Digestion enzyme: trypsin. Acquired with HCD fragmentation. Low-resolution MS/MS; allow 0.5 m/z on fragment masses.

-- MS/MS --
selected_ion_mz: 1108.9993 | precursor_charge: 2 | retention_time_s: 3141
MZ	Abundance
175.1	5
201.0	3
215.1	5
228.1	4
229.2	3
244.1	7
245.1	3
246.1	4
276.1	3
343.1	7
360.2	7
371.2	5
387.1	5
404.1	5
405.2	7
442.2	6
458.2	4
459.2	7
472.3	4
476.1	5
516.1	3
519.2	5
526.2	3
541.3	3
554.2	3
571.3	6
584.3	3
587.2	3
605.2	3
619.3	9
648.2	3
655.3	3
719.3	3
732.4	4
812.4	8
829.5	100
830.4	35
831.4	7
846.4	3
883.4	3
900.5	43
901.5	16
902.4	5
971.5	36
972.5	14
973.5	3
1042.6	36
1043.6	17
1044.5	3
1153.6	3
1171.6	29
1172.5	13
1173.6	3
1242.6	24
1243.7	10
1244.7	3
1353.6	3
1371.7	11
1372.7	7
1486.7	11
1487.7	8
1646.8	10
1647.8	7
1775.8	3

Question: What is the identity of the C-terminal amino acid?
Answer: Arginine [R].

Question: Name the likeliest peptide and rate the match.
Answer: VDINEC[+57.0215]DEAEAAAPLC[+57.0215]VNAR (prob. 0.99)

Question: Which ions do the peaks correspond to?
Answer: 829.5: y(7), 900.5: y(8), 971.5: y(9), 1042.6: y(10), 830.4: y(7) isotope, 1171.6: y(11), 1242.6: y(12), 1043.6: y(10) isotope, 901.5: y(8) isotope, 972.5: y(9) isotope, 1172.5: y(11) isotope, 1371.7: y(13), 1486.7: y(14), 1646.8: y(15), 1243.7: y(12) isotope, 619.3: y(5), 812.4: y(7)-17, 1487.7: y(14) isotope, 1647.8: y(15) isotope, 1372.7: y(13) isotope, 360.2: y(3), 343.1: y(3)-17, 459.2: y(4), 442.2: b(4), 571.3: b(5), 175.1: y(1), 215.1: b(2), 246.1: y(2), 732.4: y(6), 228.1: y(2)-18, 1775.8: y(16), 883.4: y(8)-17, 1153.6: y(11)-18, 554.2: b(5)-17, 1353.6: y(13)-18, 846.4: b(7)

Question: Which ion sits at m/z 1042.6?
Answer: The peak at m/z 1042.6 comes from y(10), that is, the last 10 residues (AAAPLCVNAR), charge 1+.

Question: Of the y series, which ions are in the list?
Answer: y1, y2, y3, y4, y5, y6, y7, y8, y9, y10, y11, y12, y13, y14, y15 and y16.

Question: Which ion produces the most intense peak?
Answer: The ion y(7) accounts for m/z 829.5: the last 7 residues (PLCVNAR), charge 1+.